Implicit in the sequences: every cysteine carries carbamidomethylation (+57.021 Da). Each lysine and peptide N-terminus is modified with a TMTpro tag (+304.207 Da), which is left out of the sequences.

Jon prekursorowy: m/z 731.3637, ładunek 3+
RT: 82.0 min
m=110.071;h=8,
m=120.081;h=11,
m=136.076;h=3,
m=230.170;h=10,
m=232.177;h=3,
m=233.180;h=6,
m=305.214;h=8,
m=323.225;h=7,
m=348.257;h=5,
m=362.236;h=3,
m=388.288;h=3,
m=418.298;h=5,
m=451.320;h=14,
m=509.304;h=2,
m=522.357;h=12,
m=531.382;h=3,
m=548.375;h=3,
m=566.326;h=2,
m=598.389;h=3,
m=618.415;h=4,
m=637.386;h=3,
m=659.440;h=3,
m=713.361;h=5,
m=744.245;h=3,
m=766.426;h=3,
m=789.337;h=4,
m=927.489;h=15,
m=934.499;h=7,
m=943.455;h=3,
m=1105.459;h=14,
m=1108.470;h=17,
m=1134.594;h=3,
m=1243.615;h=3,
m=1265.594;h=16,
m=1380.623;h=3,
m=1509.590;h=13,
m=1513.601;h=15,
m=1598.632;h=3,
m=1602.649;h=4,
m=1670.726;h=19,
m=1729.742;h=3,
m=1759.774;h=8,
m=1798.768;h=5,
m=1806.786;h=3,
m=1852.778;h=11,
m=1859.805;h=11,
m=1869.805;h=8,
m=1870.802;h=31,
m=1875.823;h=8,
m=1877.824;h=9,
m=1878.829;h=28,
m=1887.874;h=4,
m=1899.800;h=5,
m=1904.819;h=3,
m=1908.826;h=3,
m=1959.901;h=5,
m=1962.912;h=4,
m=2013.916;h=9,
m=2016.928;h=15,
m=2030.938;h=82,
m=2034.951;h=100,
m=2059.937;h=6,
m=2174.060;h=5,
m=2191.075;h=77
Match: GFGFVDFNSEEDAK plus a sodium ion in place of a proton (+21.982 Da), site not determined [0.40]
Precursor neutral mass: 2191.069 Da
Annotation:
- 120.081: immonium F
- 305.214: intact tag
- 362.236: b1
- 451.320: y1
- 509.304: b2
- 522.357: y2
- 566.326: b3
- 637.386: y3
- 766.426: y4
- 1243.615: y8
- 1380.623: y9
- 1670.726: b12

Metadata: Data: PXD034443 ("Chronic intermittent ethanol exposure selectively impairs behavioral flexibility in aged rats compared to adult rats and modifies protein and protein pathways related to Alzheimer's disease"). Organism of origin: Rattus norvegicus. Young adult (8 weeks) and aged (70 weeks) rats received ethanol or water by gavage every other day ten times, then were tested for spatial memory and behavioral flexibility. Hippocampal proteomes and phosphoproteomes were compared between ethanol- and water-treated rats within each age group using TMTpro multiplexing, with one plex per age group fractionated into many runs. The sample: material: hippocampus; time: aged (70 weeks old at start); tmt mix: ethanol gavage and water gavage rats; fraction: 2. Digest: trypsin. Measurements were performed with Q Exactive HF as the instrument.